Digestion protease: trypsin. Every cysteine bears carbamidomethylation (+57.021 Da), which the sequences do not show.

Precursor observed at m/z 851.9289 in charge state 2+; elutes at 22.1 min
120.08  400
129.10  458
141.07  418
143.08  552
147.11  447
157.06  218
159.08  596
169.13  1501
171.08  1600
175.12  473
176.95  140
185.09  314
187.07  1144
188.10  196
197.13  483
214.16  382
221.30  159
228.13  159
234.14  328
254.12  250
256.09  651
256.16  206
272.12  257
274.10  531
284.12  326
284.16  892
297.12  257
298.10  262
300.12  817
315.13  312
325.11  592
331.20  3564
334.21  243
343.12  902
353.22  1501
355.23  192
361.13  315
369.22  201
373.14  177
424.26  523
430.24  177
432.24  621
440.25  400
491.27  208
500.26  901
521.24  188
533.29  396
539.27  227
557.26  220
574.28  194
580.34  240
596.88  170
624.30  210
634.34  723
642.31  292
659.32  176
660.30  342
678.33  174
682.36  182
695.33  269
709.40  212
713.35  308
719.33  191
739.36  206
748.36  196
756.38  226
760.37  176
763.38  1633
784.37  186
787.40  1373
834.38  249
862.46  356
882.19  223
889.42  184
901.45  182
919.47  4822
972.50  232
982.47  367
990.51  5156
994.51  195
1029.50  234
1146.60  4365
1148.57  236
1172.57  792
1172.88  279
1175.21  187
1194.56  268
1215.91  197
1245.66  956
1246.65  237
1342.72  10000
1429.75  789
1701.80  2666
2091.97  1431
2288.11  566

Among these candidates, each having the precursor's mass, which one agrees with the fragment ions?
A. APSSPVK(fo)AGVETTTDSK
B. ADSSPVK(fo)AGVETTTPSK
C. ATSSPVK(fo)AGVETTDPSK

Answer: B

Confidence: probable
Fragment annotation: 129.10 y1-H2O, 147.11 y1, 159.08 a2, 169.13 internal PV-CO, 185.09 internal SP, 187.07 b2, 197.13 internal PV, 228.13 internal K(fo)A, 234.14 y2, 254.12 internal SSP-H2O, 256.09 b3-H2O, 256.16 internal VK(fo), 272.12 internal SSP, 274.10 b3, 284.16 internal SPV, 331.20 y3, 343.12 b4-H2O, 353.22 internal PVK(fo), 361.13 b4, 424.26 internal PVK(fo)A, 432.24 y4, 440.25 internal SPVK(fo), 533.29 y5, 557.26 b6, 580.34 internal PVK(fo)AGV, 634.34 y6, 678.33 b14-NH3^2, 695.33 b7-H2O, 713.35 b7, 756.38 a8, 763.38 y7, 784.37 b8, 862.46 y8, 901.45 y9-H2O, 919.47 y9, 972.50 y10-H2O, 990.51 y10, 1146.60 y11, 1245.66 y12, 1342.72 y13, 1429.75 y14